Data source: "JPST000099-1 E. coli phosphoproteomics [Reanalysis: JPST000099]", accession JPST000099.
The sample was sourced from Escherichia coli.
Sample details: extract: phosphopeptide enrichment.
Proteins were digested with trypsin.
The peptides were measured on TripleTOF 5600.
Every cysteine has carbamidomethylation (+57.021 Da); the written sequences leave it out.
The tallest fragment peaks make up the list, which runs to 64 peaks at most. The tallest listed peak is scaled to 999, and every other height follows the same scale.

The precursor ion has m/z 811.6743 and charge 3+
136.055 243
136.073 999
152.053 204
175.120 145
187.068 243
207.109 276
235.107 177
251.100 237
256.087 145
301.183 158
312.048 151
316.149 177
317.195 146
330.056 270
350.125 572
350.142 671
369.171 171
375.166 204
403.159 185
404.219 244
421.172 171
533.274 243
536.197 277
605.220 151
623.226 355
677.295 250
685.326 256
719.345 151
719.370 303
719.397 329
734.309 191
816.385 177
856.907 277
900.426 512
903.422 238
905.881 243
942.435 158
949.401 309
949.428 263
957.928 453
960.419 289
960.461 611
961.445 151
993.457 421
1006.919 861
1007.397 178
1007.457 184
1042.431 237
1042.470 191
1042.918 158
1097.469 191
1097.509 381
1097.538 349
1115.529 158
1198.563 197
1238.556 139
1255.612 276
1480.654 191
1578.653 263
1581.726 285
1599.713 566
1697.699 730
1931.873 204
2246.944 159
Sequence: ADYADSLTENGTHGS[+79.9663]DSVESAAR, probability 0.85; or ADYADSLTENGTHGSDS[+79.9663]VESAAR, probability 0.10
Too few site-determining ions to place the modification firmly.
Elemental formula: C94H146N29O45P; Calculated mass: 2431.9765 Da; Share of listed intensity explained: 57%; Backbone bonds with an ion: 12 of 22; From protein: Nucleoside diphosphate kinase (ndk, P0A764); Position in protein: 105-127; Organism: Escherichia coli; Precursor neutral mass: 2432.001 Da
What each peak is for the leading candidate:
175.120,y_1
317.195,y_3
404.219,y_4
533.274,y_5
719.370,y_7
734.309,y_14++
1697.699,y_16
905.881,y_17++
949.401,y_18++
1006.919,y_19++
1042.431,y_20++
2246.944,y_21
187.068,b_2
350.142,b_3
421.172,b_4
536.197,b_5
623.226,b_6
816.385,y_8-H2O
903.422,y_9-H3PO4
1097.509,y_11-H3PO4
1198.563,y_12-H3PO4
1599.713,y_16-H3PO4
856.907,y_17-H3PO4++
900.426,y_18-H3PO4++
957.928,y_19-H3PO4++
993.457,y_20-H3PO4++
403.159,b_4-H2O
605.220,b_6-H2O
235.107,internal-YA
316.149,internal-DSL
136.073,imm Y